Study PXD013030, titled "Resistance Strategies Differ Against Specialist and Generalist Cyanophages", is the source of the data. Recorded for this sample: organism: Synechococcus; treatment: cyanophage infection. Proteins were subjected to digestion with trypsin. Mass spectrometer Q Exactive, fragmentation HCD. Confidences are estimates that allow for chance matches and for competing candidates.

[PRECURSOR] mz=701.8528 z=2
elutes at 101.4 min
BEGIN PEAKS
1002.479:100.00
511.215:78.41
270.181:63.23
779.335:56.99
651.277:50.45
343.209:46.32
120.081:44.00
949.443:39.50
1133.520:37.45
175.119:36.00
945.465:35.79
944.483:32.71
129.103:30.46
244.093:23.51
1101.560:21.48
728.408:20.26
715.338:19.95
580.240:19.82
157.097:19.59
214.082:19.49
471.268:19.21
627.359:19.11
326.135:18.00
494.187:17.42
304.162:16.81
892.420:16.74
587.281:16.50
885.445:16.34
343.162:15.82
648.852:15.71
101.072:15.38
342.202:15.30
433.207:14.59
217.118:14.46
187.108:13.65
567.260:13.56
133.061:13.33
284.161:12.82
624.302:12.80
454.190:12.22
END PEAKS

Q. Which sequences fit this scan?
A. GVLMGGC[+57.0215]TGVQPAR
How sure: secure

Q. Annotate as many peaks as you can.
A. 175.119 (y1) | 343.209 (y3) | 471.268 (y4) | 627.359 (y6) | 728.408 (y7) | 945.465 (y9) | 1002.479 (y10) | 1133.520 (y11) | 567.260 (y11²⁺) | 157.097 (b2) | 270.181 (b3) | 129.103 (a2) | 101.072 (immonium Q)

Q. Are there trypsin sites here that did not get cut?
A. No, none.

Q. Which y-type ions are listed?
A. y1, y3, y4, y6, y7, y9, y10 and y11.

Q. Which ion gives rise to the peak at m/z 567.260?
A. The annotation at m/z 567.260 is y11²⁺, which stands for the last 11 residues (MGGCTGVQPAR), charge 2+.